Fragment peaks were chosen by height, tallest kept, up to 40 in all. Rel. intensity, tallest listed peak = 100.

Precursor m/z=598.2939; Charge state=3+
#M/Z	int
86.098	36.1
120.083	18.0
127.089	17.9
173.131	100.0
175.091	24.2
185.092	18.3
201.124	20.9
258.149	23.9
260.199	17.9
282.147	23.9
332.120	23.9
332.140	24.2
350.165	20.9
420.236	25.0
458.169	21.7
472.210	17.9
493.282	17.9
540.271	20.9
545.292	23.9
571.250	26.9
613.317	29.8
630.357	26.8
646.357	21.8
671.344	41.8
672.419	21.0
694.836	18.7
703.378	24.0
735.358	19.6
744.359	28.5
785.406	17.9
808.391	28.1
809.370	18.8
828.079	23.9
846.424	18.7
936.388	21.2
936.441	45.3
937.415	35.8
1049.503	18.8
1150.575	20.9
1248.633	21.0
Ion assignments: y2 +LK 260.199 | y3 +C[Carbamidomethyl] 420.236 | y6 +C[Carbamidomethyl]DL 808.391 | y7 +Q 936.441 | y8 +I 1049.503 | y9 +T 1150.575 | b7 744.359 | a2 175.091 | Imm-L/I 86.098
Possible sequences:
- AMEIPTTIQC[Carbamidomethyl]DLC[Carbamidomethyl]LK (confidence 90%)
Mods: carbamidomethylation on C10 and carbamidomethylation on C13
Chemical formula: C75H129N19O25S3
Monoisotopic mass: 1791.8569 Da
Mass error: +1.6 ppm
Explained intensity: 24%
Backbone bonds with an ion: 6 of 14
Protein match: ATPase MORC2 (MORC2, Q9Y6X9)
Organism: Homo sapiens
Precursor neutral mass: 1791.860 Da

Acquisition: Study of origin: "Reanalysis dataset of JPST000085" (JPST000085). Sample: Homo sapiens. Conditions of this sample: strain: 585A1 induced pluripotent stem cell line; material: cells. Digestion of the proteins employed trypsin. The instrument in this experiment was TripleTOF 5600.